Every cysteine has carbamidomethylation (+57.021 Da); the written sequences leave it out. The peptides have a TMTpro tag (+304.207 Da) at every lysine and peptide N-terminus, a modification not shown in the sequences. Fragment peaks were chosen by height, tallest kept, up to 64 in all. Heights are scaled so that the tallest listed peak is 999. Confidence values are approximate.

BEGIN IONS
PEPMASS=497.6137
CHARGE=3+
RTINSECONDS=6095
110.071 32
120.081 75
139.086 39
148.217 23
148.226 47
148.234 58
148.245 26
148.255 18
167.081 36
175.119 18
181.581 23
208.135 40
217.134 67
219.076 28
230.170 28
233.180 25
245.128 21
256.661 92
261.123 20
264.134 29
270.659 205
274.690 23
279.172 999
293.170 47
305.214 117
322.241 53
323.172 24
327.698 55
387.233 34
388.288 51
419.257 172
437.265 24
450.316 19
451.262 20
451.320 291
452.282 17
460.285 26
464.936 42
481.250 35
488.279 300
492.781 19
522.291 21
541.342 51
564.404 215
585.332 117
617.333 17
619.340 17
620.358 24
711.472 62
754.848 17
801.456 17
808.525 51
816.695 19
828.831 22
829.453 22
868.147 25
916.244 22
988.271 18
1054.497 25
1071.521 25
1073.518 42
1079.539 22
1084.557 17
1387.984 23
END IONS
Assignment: NS[Phospho]PPFLK
Confidence: 99%
PTMs: phosphorylation on S2
Formula: C54[13C]14H110N11[15N]4O19P
Calculated monoisotopic mass: 1489.8191 Da
Cleavages seen: 5 of 6
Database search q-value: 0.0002
Protein match: Zinc finger protein 318 (ZNF318, Q5VUA4)
Species: Homo sapiens
Precursor neutral mass: 1489.819 Da
Assigned peaks:
| m/z | ion |
|---|---|
| 451.320 | y1 |
| 564.404 | y2 |
| 711.472 | y3 |
| 808.525 | y4 |
| 419.257 | b1 |
| 488.279 | b2-H3PO4 |
| 585.332 | b3-H3PO4 |
| 829.453 | b5-H3PO4 |
| 120.081 | immonium F |
| 305.214 | whole tag |

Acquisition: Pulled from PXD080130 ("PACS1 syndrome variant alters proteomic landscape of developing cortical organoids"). Organism of origin: Homo sapiens. Conditions of this sample: material: cortical organoids. Digestion: trypsin. The measurements used Orbitrap Fusion Lumos as the mass spectrometer and HCD for fragmentation.